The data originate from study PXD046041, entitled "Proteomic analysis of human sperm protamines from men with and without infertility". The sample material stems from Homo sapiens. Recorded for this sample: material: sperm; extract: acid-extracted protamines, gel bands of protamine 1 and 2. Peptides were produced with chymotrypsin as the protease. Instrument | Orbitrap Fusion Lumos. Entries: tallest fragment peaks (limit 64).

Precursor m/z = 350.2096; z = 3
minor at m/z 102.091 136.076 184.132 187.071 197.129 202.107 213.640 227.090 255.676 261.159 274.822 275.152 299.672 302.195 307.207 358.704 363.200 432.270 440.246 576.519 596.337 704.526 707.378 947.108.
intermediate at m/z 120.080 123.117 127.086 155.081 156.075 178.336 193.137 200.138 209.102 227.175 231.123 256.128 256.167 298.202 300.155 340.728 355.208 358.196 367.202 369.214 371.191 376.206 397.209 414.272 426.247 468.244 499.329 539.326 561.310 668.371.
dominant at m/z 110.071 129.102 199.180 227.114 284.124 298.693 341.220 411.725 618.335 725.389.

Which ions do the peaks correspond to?
110.071 H immonium
199.180 a2
209.102 y2-H2O
227.114 y2
227.175 b2
274.822 y8+++
284.124 internal-PGE
300.155 internal-GEL
355.208 y3
363.200 y7++
371.191 internal-GELA
397.209 internal-LPGE
411.725 y8++
426.247 y4
468.244 internal-PGELA
539.326 y5
596.337 internal-PGELAK
668.371 y6
707.378 y7-H2O
725.389 y7

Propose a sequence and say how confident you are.
- LLPGELAKHA, 99%